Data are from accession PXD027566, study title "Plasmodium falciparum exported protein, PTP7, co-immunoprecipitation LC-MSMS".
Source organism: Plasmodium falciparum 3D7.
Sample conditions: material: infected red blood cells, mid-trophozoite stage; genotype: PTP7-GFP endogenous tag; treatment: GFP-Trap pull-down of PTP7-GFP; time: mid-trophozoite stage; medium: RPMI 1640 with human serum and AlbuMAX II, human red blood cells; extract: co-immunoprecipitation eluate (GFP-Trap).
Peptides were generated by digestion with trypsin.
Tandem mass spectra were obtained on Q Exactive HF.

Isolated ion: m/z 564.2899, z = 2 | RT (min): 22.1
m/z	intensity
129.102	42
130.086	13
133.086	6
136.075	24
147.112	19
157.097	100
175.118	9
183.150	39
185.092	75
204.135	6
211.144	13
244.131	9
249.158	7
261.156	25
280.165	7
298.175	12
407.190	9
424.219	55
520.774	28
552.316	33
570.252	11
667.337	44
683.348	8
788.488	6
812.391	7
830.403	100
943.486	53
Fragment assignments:
147.11,y1
204.14,y2
261.16,y3
424.22,y4
552.32,y5
667.34,y6
830.40,y7
943.49,y8
520.77,y9++
185.09,b2
298.18,b3
129.10,y1-H2O
130.09,y1-NH3
244.13,y3-NH3
407.19,y4-NH3
812.39,y7-H2O
280.17,b3-H2O
157.10,a2
183.15,internal PL-CO
211.14,internal PL
570.25,internal YDKY
136.08,Imm-Y
Best hit: SPLYDKYGGK (prob. 99%)
Mods: none; Calculated mass: 1126.5659 Da; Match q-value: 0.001; Protein: Translocon component PTEX150 (PF3D7_1436300, Q8ILA1); Species: Plasmodium falciparum